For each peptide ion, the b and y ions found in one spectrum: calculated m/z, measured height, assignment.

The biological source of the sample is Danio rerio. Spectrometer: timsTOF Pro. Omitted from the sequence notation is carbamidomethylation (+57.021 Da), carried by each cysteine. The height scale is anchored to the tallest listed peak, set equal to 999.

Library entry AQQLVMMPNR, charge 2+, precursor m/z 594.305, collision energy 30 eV
    540.31	999 b5
    289.16	890 y2
    441.25	848 b4
    988.51	835 y8
    328.16	780 b3
    747.36	725 y6
    386.21	643 y3
    200.10	534 b2
    860.45	520 y7
    671.35	452 b6
    517.26	260 y4
    648.30	246 y5
    802.40	123 b7

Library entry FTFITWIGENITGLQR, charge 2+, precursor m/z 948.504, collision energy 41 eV
    396.19	999 b3
    574.33	457 y5
    303.18	361 y2
    987.52	245 y9
    509.28	205 b4
    473.28	194 y4
    249.12	161 b2
    610.32	150 b5
    930.50	134 y8
    909.49	100 b7
    801.46	94 y7
    1100.61	71 y10
    416.26	69 y3
    1286.69	60 y11
    1322.68	54 b11
    1500.82	47 y13
    966.51	44 b8
    1095.55	44 b9
    796.40	42 b6
    687.41	40 y6
    1209.59	18 b10
    1387.73	18 y12

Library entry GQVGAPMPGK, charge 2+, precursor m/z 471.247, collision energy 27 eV
    657.34	999 y7
    529.28	884 y5
    204.13	624 y2
    301.19	583 y3
    756.41	500 y8
    600.32	468 y6
    285.16	427 b3
    432.23	291 y4
    510.27	260 b6
    413.21	229 b5
    342.18	104 b4

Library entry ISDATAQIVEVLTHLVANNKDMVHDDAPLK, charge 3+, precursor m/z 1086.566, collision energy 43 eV
    1229.64	999 y22²⁺
    687.33	789 b7
    1286.18	683 y23²⁺
    1127.59	526 b11
    795.40	473 y7
    800.41	342 b8
    1028.53	289 b10
    1350.21	263 y24²⁺

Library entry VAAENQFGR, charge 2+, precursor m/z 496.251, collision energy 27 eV
    750.35	999 y6
    371.19	954 b4
    892.43	893 y8
    621.31	878 y5
    821.39	818 y7
    507.27	515 y4
    379.21	484 y3
    242.15	424 b3
    613.29	394 b6

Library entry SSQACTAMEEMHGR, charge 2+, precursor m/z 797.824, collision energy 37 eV
    369.20	999 y3
    500.24	990 y4
    889.37	777 y7
    758.33	555 y6
    303.13	470 b3
    635.25	461 b6
    534.20	444 b5
    629.28	444 y5
    1061.45	427 y9
    374.17	367 b4
    232.14	316 y2
    960.40	316 y8
    706.28	307 b7
    1292.52	256 y11
    1095.41	188 b10
    966.37	120 b9
    837.32	111 b8
    1363.51	102 b12
    1221.48	77 y10

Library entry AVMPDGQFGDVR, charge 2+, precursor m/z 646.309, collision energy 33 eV
    593.30	999 y5
    778.38	883 y7
    274.19	801 y2
    446.24	674 y4
    990.46	616 y9
    1121.50	558 y10
    893.41	511 y8
    903.40	267 b9
    389.21	105 y3
    721.36	105 y6